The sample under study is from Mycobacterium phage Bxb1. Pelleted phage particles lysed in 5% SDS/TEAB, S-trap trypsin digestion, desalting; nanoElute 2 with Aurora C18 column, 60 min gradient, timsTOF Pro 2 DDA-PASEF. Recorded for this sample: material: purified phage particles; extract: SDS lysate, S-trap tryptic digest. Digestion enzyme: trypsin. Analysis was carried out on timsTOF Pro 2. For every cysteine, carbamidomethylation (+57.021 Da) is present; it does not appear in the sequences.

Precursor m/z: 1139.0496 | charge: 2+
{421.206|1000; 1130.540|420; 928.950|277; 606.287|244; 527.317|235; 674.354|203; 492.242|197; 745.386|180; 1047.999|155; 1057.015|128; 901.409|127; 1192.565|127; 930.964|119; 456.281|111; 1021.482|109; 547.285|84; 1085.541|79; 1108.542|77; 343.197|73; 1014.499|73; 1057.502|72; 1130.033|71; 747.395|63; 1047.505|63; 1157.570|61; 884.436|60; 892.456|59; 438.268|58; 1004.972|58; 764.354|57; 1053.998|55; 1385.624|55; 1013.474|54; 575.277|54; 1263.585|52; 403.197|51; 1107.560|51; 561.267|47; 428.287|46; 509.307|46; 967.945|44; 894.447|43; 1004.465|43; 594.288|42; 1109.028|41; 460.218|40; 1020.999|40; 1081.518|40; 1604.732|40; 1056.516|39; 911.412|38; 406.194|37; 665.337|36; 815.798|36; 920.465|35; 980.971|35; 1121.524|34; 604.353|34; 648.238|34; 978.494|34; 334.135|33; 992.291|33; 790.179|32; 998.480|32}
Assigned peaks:
  421.206 y4
  492.242 y5
  606.287 y6
  764.354 y8
  901.409 y9
  1014.499 y10
  1085.541 y11
  1385.624 y14
  911.412 y18(2+)
  967.945 y19(2+)
  1053.998 y21(2+)
  343.197 b4
  456.281 b5
  527.317 b6
  674.354 b7
  745.386 b8
  892.456 b9
  1121.524 b11
  1192.565 b12
  1263.585 b13
  928.950 b19(2+)
  1020.999 b21(2+)
  1056.516 b22(2+)
  403.197 y4-18
  438.268 b5-18
  509.307 b6-18
  884.436 b18-18(2+)
  1047.505 b22-18(2+)
  1047.999 b22-17(2+)
  428.287 a5
  1130.033 precursor-18(2+)
  1130.540 precursor-17(2+)
Sequence: VATAIAM[Oxidation]AFDNAALHGTNAPSAF - 99%
Modifications: oxidation on M7
Precursor mass error: -2.2 ppm
Intensity explained: 72%
From protein: Major capsid protein (14, Q9B0A7)
Position in protein: 117-139
Species: Mycobacterium phage
Precursor neutral mass: 2276.085 Da
Cleavage: one end was not made by the enzyme
Residues whose order the peaks leave open: V1-A2, T3-A4, D10-N11, G16-T17, P20-S21